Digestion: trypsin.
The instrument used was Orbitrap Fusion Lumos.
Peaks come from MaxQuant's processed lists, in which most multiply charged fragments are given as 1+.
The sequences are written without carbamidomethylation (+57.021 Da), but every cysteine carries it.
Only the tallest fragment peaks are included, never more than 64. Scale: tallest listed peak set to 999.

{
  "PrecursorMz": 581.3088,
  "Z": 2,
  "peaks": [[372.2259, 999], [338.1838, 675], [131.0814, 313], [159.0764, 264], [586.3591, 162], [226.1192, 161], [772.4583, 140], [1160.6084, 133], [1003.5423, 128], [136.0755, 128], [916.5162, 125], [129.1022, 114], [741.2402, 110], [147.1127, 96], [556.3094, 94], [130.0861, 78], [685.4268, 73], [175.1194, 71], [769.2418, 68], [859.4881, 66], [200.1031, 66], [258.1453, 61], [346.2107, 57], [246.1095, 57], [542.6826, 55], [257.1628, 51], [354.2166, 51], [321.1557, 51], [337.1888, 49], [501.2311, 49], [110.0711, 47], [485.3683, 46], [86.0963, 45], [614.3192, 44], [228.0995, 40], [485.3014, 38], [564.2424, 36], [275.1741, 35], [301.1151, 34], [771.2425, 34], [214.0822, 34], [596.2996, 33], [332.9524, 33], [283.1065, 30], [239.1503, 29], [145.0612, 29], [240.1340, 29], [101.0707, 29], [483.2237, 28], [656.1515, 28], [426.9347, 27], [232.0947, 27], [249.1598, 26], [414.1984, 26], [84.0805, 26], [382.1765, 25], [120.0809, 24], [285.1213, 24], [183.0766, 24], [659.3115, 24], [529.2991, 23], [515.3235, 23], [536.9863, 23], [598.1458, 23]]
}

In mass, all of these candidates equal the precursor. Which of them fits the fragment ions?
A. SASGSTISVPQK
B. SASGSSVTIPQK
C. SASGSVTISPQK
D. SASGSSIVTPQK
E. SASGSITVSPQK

B (SASGSSVTIPQK). b and y ions matched in the spectrum: 9 for A, 12 for B, 9 for C, 10 for D and 9 for E.

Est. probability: 99%
Peak labels: immonium K-NH3 (84.0805); immonium L/I (86.0963); immonium Q (101.0707); y1-H2O (129.1022); y1-NH3 (130.0861); a2 (131.0814); int(SG) (145.0612); y1 (147.1127); b2 (159.0764); int(SGS-H2O) (214.0822); int(PQ) (226.1192); b3-H2O (228.0995); int(SGS) (232.0947); b3 (246.1095); y2-H2O (257.1628); y2-NH3 (258.1453); y2 (275.1741); b4-H2O (285.1213); y3-H2O (354.2166); y3 (372.2259); y4 (485.3014); y5 (586.3591); b8-H2O (659.3115); y6 (685.4268); y7 (772.4583); y8 (859.4881); y9 (916.5162); y10 (1003.5423)